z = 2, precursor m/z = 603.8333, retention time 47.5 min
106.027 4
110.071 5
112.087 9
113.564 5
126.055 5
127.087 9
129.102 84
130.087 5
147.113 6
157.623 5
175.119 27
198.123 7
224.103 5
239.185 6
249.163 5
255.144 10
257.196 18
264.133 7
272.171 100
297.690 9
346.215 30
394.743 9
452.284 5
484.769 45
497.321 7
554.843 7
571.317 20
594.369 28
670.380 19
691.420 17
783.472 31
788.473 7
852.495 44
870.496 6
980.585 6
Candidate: KKS(ph)IVAVEPR - very high, 99%
Modified residues: phosphorylation on S3 | Cleavages seen: 6 of 9 | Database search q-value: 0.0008 | Species: Homo sapiens | Observed mass: 1205.652 Da | Order not fixed by the main ion series: A6-E8
Interpreted peaks:
| m/z | ion |
|---|---|
| 112.087 | R-NH3 immonium |
| 175.119 | y1 |
| 239.185 | b2-H2O |
| 255.144 | y2-NH3 |
| 257.196 | b2 |
| 272.171 | y2 |
| 554.843 | parent-H3PO4++ |
| 571.317 | y5 |
| 670.380 | y6 |
| 783.472 | y7 |
| 852.495 | y8-H3PO4 |
| 980.585 | y9-H3PO4 |

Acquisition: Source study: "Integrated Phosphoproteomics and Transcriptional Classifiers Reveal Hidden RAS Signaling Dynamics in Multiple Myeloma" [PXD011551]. Biological source: Homo sapiens. Digested with trypsin. Data were collected with HCD fragmentation on Q Exactive Plus.